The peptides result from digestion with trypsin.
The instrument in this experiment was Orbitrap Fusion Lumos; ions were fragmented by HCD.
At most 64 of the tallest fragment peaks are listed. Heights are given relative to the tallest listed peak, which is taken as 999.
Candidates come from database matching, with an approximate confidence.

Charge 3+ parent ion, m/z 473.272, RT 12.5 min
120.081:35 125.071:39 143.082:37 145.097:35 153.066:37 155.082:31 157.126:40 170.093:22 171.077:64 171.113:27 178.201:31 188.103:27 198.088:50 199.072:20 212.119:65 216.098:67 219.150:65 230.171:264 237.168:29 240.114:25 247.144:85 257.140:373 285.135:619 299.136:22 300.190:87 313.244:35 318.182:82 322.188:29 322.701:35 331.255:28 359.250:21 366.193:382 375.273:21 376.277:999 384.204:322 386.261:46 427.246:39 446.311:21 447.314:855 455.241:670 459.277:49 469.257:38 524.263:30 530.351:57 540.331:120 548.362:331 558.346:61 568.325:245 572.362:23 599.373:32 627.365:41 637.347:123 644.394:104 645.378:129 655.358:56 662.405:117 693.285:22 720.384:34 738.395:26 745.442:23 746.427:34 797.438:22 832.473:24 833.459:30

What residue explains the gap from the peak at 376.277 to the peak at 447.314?
For a gap of 71.037, the match is alanine (A), with residue mass 71.037.

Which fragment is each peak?
m/z 376.277: y(1) +K(+229.16)
m/z 447.314: y(2) +A
m/z 548.362: y(3) +T
m/z 662.405: y(4) +N
m/z 285.135: b(2) +HF
m/z 384.204: b(3) +V
m/z 455.241: b(4) +A
m/z 568.325: b(5) +L
m/z 655.358: b(6) +S
m/z 359.250: y(1)-NH3
m/z 530.351: y(3)-H2O
m/z 644.394: y(4)-H2O
m/z 645.378: y(4)-NH3
m/z 322.701: y(4)-H2O 2+
m/z 745.442: y(5)-H2O
m/z 746.427: y(5)-NH3
m/z 832.473: y(6)-H2O
m/z 833.459: y(6)-NH3
m/z 366.193: b(3)-H2O
m/z 637.347: b(6)-H2O
m/z 738.395: b(7)-H2O
m/z 257.140: a(2)
m/z 427.246: a(4)
m/z 540.331: a(5)
m/z 627.365: a(6)
m/z 171.113: VA internal
m/z 188.103: TN-CO internal
m/z 198.088: TN-H2O internal
m/z 216.098: TN internal
m/z 219.150: FV-CO internal
m/z 247.144: FV internal
m/z 318.182: FVA internal
m/z 120.081: Imm-F
m/z 230.171: whole tag

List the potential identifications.
HFVALSTNTAK(+229.16) 99%

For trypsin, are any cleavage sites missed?
Missed sites: 0.

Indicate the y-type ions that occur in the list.
y1, y2, y3 and y4.

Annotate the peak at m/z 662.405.
Identity of m/z 662.405: y(4) - the last 4 residues (NTAK), charge 1+.